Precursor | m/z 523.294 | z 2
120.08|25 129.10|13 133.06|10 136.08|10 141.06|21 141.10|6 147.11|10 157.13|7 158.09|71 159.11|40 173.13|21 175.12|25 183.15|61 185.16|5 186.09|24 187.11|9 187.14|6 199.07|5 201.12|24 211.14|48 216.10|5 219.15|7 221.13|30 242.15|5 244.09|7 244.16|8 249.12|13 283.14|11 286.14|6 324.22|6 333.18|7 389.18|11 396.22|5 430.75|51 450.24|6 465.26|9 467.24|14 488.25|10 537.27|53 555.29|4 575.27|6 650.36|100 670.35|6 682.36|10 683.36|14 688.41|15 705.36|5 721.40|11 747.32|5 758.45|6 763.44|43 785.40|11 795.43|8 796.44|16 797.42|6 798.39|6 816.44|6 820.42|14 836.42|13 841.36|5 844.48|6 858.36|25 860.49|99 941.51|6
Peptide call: NAPLISFQR
Confidence in the match: near certain, 99%
PTMs: none
Chemical formula: C47H76N14O13
Calculated mass: 1044.5716 Da
Intensity explained: 59%
Observed mass: 1044.573 Da
Stretches of unproven order: N1-A2, F7-Q8
Annotation: y1 at 175.12; y3 at 450.24; y4 at 537.27; y5 at 650.36; y6 at 763.44; y7 at 860.49; y7^2 at 430.75; b2 at 186.09; b3 at 283.14; b4 at 396.22; a2 at 158.09; IS-CO internal at 173.13; PL-CO internal at 183.15; IS internal at 201.12; PL internal at 211.14; PLI internal at 324.22; Imm-F at 120.08

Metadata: The protease here was trypsin. Setup: Orbitrap Exploris 480, HCD.